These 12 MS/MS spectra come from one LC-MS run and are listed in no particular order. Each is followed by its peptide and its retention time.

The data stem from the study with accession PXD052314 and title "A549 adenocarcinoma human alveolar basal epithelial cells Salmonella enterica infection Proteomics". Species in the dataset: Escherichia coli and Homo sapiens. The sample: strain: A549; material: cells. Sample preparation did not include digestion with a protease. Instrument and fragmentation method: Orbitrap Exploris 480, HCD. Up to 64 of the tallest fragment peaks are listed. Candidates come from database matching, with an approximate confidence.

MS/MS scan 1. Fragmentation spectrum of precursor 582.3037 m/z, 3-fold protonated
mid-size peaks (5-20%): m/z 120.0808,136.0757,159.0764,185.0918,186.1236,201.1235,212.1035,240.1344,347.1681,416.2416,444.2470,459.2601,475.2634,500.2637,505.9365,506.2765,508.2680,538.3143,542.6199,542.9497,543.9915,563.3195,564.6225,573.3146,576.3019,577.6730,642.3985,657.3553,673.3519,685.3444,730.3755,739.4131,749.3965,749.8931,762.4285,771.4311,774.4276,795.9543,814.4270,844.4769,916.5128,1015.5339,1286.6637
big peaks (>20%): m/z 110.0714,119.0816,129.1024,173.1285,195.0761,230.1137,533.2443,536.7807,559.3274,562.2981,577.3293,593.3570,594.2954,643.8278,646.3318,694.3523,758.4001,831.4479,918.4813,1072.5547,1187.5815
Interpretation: TQKTVDGPSGKLWRDG
Assignment confidence: 0.99
Not ruled out: n/a
Fragment ions:
758.4001,y14^2+
694.3523,y13^2+
536.7807,y10^2+
230.1137,b2
646.3318,y5
1072.5547,y10
533.2443,y4
594.2954,y11^2+
643.8278,y12^2+
831.4479,y7
918.4813,y8
1187.5815,y11
173.1285,TV-CO internal
444.2470,KTVD internal
576.3019,prec-H2O^3+
749.8931,y14-NH3^2+
749.3965,y14-H2O^2+
673.3519,b6
1015.5339,y9
685.3444,y13-H2O^2+
508.2680,y9^2+
212.1035,b2-H2O
774.4276,y6
201.1235,TV internal
186.1236,GK internal
730.3755,b7
459.2601,b4
347.1681,y3
185.0918,PS internal
505.9365,y14^3+
814.4270,y7-NH3
RT (min): 32.1

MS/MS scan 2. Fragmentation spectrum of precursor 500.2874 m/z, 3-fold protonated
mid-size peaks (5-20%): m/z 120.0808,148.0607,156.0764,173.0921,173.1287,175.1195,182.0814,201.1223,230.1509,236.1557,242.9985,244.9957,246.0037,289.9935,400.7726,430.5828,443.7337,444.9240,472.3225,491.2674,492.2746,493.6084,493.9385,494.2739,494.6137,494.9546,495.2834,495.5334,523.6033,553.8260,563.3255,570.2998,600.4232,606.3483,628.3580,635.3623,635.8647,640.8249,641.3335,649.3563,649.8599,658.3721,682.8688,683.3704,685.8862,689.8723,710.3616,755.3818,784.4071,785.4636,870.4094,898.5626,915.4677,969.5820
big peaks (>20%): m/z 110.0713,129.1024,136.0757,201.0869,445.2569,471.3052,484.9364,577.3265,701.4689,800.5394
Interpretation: KTYHALSNLPKAR
Assignment confidence: 0.99
Not ruled out: n/a
Fragment ions:
471.3052,y4
110.0713,immonium H
136.0757,immonium Y
175.1195,y1
785.4636,y7
635.8647,y11^2+ iso1
915.4677,b8
784.4071,b7-NH3
553.8260,y10^2+
236.1557,y4^2+
969.5820,y9
635.3623,y11^2+
494.6137,prec-NH3^3+
230.1509,b2
898.5626,y8
685.8862,y12^2+
Probably co-isolated: AEVTKVVVR, charge 2, m/z 500.81; its peaks: b2 201.0869, y4 472.3225, y5 600.4232, y6 701.4689, y7 800.5394
RT (min): 23.9

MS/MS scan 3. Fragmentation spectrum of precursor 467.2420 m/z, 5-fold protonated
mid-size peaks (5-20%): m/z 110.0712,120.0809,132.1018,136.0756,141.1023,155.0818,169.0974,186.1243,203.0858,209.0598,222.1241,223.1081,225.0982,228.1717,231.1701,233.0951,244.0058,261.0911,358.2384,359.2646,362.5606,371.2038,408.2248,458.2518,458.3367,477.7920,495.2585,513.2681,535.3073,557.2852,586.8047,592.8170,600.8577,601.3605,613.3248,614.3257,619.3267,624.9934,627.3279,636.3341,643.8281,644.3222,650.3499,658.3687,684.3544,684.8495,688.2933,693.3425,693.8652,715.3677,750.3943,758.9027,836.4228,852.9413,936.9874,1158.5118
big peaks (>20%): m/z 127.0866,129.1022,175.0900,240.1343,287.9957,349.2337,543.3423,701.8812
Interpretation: AMEKPASTNSDDVRDEKVKVL
Assignment confidence: 0.99
Not ruled out: n/a
Fragment ions:
175.0900,a2
543.3423,y9^2+
701.8812,y12^2+
349.2337,y6-H2O^2+
758.9027,y13^2+
624.9934,y17^3+
132.1018,y1
358.2384,y6^2+
203.0858,b2
601.3605,y10^2+ iso1
600.8577,y10^2+
658.3687,y11^2+
359.2646,y3
362.5606,y9^3+
231.1701,y2
852.9413,y15^2+
750.3943,y13-NH3^2+
371.2038,DVR internal
458.3367,y4
936.9874,y17^2+
RT (min): 34.1

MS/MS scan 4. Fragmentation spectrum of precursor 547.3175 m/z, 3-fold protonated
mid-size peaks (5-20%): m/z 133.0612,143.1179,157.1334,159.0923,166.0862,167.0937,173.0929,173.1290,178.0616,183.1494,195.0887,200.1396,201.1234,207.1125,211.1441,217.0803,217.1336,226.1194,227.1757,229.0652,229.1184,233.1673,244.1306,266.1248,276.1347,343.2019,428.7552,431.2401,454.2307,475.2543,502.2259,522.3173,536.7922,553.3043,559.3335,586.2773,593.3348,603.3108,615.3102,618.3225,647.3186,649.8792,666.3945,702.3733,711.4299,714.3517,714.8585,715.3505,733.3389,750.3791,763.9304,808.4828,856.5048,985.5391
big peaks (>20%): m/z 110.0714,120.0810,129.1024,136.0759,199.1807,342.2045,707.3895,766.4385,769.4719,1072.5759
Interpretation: ILDLISESPIKGRAQ
Assignment confidence: 0.99
Not ruled out: n/a
Fragment ions:
199.1807,a2
707.3895,y13^2+
1072.5759,y10
769.4719,y7
766.4385,b7-H2O
342.2045,b3
593.3348,y11^2+
536.7922,y10^2+
856.5048,y8
763.9304,y14^2+
227.1757,b2
985.5391,y9
649.8792,y12^2+
428.7552,y8^2+
559.3335,y5
431.2401,y4
RT (min): 59.0

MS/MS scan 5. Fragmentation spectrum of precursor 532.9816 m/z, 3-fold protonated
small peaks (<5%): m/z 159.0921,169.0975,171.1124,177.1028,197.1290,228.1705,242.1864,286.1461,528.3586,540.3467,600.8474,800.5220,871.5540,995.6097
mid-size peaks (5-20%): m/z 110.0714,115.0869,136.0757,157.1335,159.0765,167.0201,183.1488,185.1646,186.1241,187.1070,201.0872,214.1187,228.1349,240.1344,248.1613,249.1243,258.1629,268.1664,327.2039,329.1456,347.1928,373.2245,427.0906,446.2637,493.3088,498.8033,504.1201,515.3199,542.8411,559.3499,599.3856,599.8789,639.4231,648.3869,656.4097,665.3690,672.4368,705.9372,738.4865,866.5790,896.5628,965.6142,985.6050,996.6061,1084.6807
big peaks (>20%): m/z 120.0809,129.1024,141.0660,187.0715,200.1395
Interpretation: ADVNLVNAKLLVKEA
Assignment confidence: 0.99
Not ruled out: n/a
Fragment ions:
187.0715,b2
159.0765,a2
985.6050,y9
201.0872,y2-H2O
347.1928,y3
656.4097,y12^2+
542.8411,y10^2+
327.2039,VNL internal
1084.6807,y10
599.3856,y11^2+
672.4368,y6
446.2637,y4
493.3088,y9^2+
329.1456,DVN internal
559.3499,y5
705.9372,y13^2+
871.5540,y8
800.5220,y7
RT (min): 59.0

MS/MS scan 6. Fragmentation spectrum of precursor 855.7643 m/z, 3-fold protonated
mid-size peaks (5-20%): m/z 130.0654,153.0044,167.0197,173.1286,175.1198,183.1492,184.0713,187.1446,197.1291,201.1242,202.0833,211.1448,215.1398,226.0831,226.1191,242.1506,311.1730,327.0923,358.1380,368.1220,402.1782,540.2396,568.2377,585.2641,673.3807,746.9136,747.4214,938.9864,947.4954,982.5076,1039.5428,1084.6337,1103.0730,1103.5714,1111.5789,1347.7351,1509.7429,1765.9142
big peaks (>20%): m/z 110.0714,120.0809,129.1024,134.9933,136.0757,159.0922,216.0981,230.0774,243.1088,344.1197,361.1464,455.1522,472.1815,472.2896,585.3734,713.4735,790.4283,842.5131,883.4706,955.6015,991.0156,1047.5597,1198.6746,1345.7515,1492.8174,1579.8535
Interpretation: NDNQISQWSFFNELEKLPSLR
Assignment confidence: 0.99
Not ruled out: n/a
Fragment ions:
472.2896,y4
991.0156,y16^2+
472.1815,b4
120.0809,immonium F
883.4706,y14^2+
230.0774,b2
790.4283,y13^2+
1047.5597,y17^2+
1198.6746,y10
585.3734,y5
1345.7515,y11
842.5131,y7
713.4735,y6
1579.8535,y13
216.0981,SQ internal
159.0922,immonium W
455.1522,b4-NH3
243.1088,NQ internal
344.1197,b3
955.6015,y8
1492.8174,y12
947.4954,y15^2+
938.9864,y15-NH3^2+
747.4214,y12^2+ iso1
1084.6337,y9
175.1198,y1
982.5076,y16-NH3^2+
1103.5714,y18-NH3^2+ iso1
585.2641,b5
746.9136,y12^2+
1111.5789,y18^2+
673.3807,y11^2+
568.2377,b5-NH3
173.1286,IS-CO internal
183.1492,LP-CO internal
327.0923,b3-NH3
202.0833,a2
201.1242,IS internal
358.1380,DNQ internal
402.1782,SQW internal
1103.0730,y18-NH3^2+
1765.9142,y14
242.1506,QI internal
211.1448,LP internal
RT (min): 95.5

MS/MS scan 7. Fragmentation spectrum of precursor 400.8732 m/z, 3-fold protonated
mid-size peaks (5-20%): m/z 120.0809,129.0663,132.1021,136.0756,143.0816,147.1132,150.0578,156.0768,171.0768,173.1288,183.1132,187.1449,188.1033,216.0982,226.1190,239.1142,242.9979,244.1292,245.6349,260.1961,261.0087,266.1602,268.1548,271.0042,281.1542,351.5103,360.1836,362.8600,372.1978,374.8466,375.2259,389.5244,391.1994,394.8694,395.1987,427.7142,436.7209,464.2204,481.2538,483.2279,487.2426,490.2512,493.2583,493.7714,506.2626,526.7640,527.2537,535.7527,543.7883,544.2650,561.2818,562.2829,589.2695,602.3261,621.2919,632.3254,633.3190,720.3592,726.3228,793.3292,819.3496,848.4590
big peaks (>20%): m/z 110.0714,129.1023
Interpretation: NTHKVDMDKL
Assignment confidence: 0.99
Not ruled out: n/a
Fragment ions:
110.0714,immonium H
621.2919,y5
132.1021,y1
260.1961,y2
506.2626,y4
188.1033,a2
493.2583,y8^2+
375.2259,y3
395.1987,prec-NH3^3+
848.4590,y7
543.7883,y9^2+
720.3592,y6
464.2204,b4-NH3
481.2538,b4
394.8694,prec-H2O^3+
362.8600,y9^3+
216.0982,b2
RT (min): 23.7

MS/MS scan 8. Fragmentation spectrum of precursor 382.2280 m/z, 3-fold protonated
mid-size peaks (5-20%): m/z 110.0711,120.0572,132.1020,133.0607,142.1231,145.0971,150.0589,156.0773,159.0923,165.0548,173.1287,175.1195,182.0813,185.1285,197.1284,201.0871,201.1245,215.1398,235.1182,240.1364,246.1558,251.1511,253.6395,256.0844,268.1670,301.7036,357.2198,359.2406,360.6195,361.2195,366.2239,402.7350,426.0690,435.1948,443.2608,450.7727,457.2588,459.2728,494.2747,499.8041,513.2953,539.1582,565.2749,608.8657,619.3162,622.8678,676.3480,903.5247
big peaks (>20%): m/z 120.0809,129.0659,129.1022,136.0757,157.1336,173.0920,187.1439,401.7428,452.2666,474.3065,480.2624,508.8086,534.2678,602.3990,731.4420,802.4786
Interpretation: GALTAEKLRSV
Assignment confidence: 0.99
Not ruled out: n/a
Fragment ions:
452.2666,y8^2+
508.8086,y9^2+
802.4786,y7
401.7428,y7^2+
731.4420,y6
602.3990,y5
157.1336,AL-CO internal
474.3065,y4
129.0659,b2
173.0920,TA internal
187.1439,LT-CO internal
903.5247,y8
145.0971,TA-CO internal
357.2198,y6-H2O^2+
215.1398,LT internal
499.8041,y9-H2O^2+
197.1284,LT-H2O internal
443.2608,y8-H2O^2+
185.1285,AL internal
366.2239,y6^2+
361.2195,y3
301.7036,y5^2+
201.0871,AE internal
RT (min): 35.4

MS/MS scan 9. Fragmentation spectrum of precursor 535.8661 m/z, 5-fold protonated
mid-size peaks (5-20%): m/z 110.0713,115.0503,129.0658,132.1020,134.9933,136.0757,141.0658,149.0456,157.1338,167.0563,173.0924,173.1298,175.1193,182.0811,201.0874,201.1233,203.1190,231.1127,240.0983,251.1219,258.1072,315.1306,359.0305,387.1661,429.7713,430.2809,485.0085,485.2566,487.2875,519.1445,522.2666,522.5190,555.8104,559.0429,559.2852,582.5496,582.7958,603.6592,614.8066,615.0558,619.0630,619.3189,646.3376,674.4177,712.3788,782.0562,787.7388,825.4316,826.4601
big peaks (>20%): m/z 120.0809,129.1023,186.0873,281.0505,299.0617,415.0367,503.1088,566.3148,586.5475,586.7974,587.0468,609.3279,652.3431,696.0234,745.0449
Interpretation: GGAEQFMEETERSLHDAIMIVRR
Assignment confidence: 0.99
Not ruled out: n/a
Fragment ions:
652.3431,y16^3+
696.0234,y17^3+
120.0809,immonium F
745.0449,y18^3+
609.3279,y15^3+
566.3148,y14^3+
186.0873,b3
429.7713,y7^2+
240.0983,GAE-H2O internal
110.0713,immonium H
175.1193,y1
115.0503,b2
487.2875,y8^2+
555.8104,y9^2+
315.1306,b4
787.7388,y19^3+
258.1072,GAE internal
674.4177,y5
RT (min): 87.6

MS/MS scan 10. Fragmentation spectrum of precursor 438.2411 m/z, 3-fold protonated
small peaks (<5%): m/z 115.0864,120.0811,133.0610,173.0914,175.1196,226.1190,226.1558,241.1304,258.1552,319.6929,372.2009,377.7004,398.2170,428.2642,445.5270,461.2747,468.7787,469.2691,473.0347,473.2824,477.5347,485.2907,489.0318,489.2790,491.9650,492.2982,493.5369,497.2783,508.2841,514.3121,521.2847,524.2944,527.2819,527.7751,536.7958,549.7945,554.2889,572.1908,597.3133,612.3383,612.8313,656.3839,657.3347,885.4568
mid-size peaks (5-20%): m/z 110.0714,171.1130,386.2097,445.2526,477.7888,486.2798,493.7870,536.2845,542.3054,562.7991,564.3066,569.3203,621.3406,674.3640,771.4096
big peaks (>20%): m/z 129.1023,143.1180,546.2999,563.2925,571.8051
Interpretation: AVTRNPQTARQA
Assignment confidence: 0.99
Not ruled out: n/a
Fragment ions:
571.8051,y10^2+
143.1180,a2
546.2999,y5
563.2925,y10-NH3^2+
542.3054,b5
171.1130,b2
445.2526,y4
621.3406,y11^2+
562.7991,y10-H2O^2+
386.2097,y7^2+
771.4096,y7
674.3640,y6
657.3347,y6-NH3
521.2847,y9^2+
885.4568,y8
514.3121,a5
612.8313,y11-NH3^2+
428.2642,b4
377.7004,y7-NH3^2+
524.2944,b5-H2O
372.2009,TRN internal
612.3383,b11^2+
173.0914,TA internal
226.1190,PQ internal
258.1552,TR internal
RT (min): 13.7

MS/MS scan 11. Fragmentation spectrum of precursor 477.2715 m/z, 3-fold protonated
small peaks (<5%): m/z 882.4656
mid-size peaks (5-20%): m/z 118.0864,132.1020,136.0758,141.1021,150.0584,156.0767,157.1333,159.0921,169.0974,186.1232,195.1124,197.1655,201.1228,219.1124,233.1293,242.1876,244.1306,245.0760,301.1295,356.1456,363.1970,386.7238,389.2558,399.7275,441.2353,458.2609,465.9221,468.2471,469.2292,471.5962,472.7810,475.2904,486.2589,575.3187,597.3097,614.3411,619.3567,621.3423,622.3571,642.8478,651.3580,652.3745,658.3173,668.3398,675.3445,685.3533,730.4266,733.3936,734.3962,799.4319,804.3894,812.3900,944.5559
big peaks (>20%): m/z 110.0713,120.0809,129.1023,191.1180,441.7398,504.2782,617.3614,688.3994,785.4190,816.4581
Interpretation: KDEIKQALSREI
Assignment confidence: 0.99
Not ruled out: n/a
Fragment ions:
688.3994,y6
504.2782,y4
617.3614,y5
816.4581,y7
651.3580,y11^2+
471.5962,prec-NH3^3+
486.2589,b4
799.4319,y7-NH3
399.7275,y7-H2O^2+
458.2609,a4
356.1456,b3-NH3
642.8478,y11-NH3^2+
468.2471,b4-H2O
363.1970,b6-NH3^2+
132.1020,y1
244.1306,b2
469.2292,b4-NH3
472.7810,y8^2+
944.5559,y8
RT (min): 40.9

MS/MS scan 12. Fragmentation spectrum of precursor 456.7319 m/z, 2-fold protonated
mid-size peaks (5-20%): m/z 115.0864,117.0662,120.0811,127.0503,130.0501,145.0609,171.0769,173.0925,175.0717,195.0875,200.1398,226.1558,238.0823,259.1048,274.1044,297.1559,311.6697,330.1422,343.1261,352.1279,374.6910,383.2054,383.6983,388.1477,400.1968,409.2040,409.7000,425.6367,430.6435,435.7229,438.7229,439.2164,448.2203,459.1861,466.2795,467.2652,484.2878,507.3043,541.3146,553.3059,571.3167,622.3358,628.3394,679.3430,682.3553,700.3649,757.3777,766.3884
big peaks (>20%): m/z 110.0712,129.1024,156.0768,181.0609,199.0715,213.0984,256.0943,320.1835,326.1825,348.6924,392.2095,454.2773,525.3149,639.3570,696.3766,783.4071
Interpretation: (+42.01)-SSGNAKIGH
Assignment confidence: 0.99
Not ruled out: n/a
Fragment ions:
156.0768,y1
392.2095,y8^2+
110.0712,immonium H
213.0984,y2
525.3149,y5
696.3766,y7
326.1825,y3
199.0715,b2-H2O
454.2773,y4
639.3570,y6
348.6924,y7^2+
783.4071,y8
256.0943,b3-H2O
320.1835,y6^2+
130.0501,b1
259.1048,SGN internal
757.3777,b8
679.3430,y7-NH3
311.6697,y6-NH3^2+
200.1398,AK internal
145.0609,SG internal
383.6983,y8-NH3^2+
622.3358,y6-NH3
459.1861,b5
117.0662,SG-CO internal
330.1422,SGNA internal
682.3553,b7-H2O
388.1477,b4
195.0875,y2-H2O
274.1044,b3
700.3649,b7
766.3884,y8-NH3
448.2203,prec-NH3^2+
383.2054,y8-H2O^2+
127.0503,SG-H2O internal
RT (min): 14.7